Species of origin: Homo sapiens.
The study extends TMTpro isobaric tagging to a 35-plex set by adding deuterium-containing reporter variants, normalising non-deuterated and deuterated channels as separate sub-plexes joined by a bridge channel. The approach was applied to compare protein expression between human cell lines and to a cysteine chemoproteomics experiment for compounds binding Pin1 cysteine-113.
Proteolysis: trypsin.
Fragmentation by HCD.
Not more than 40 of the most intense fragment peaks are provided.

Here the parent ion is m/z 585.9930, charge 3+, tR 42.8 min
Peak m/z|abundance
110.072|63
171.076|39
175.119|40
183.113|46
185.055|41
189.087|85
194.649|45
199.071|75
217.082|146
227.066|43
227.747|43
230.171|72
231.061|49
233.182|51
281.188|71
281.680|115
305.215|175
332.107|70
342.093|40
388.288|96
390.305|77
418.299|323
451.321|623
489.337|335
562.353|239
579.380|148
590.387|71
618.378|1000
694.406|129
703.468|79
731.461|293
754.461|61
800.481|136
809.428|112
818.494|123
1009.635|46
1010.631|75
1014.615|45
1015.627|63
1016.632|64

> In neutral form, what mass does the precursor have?
M = (m/z − 1.00728) × 3 = 1754.957 Da.

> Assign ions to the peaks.
451.321 y1 +K[TMTpro]; 579.380 y2 +Q; 694.406 y3 +D; 809.428 y4 +D; 418.299 b1 +[TMTpro]-I; 489.337 b2 +A; 618.378 b3 +E; 731.461 b4 +L; 818.494 b5 +S; 562.353 y2-NH3; 281.680 y2-NH3^2; 800.481 b5-H2O; 390.305 a1; 590.387 a3; 703.468 a4; 189.087 SE-CO internal; 199.071 SE-H2O internal; 217.082 SE internal; 231.061 DD internal; 332.107 SED internal; 305.215 intact tag

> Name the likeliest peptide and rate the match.
[TMTpro]-IAELSEDDQK[TMTpro]
Reliability: 0.99
Next best: none